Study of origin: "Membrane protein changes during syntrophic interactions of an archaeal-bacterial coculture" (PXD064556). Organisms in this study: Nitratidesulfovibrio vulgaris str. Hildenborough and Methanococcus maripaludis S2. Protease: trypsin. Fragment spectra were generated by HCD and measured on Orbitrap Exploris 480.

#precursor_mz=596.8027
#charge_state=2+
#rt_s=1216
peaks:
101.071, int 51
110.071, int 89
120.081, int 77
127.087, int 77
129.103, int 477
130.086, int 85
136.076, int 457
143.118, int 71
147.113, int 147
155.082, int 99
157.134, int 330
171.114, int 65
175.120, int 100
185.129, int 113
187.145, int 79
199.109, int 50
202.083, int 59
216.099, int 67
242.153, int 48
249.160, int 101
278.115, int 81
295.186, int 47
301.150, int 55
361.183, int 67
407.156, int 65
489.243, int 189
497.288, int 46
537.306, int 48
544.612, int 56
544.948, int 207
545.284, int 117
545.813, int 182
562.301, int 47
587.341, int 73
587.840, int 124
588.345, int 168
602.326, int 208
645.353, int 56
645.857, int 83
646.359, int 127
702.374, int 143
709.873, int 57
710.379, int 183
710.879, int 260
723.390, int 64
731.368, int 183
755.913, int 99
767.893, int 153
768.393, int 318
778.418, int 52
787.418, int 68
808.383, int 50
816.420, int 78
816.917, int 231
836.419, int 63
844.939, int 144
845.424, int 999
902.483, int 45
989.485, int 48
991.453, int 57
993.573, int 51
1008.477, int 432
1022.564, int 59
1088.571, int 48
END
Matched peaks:
175.120 → y(1) +R
361.183 → y(3) +EG
489.243 → y(4) +Q
602.326 → y(5) +I
731.368 → y(6) +E
845.424 → y(7) +N
1008.477 → y(8) +Y
185.129 → b(2) +AI
991.453 → y(8)-NH3
157.134 → a(2)
407.156 → int. YNE
101.071 → Q immonium
136.076 → Y immonium
Proposed sequence: AIYNEIQEGR [firm]
Formula: C51H81N15O18 | Theoretical neutral mass: 1191.5884 Da | Mass error: +2.0 ppm | Explained intensity: 38% | From protein: Fumarate reductase/succinate dehydrogenase, flavoprotein subunit (frdA, Q6LXS1) | Taxon: Methanococcus maripaludis | Neutral mass: 1191.591 Da | Order not shown by the fragments: A1-I2, E8-G9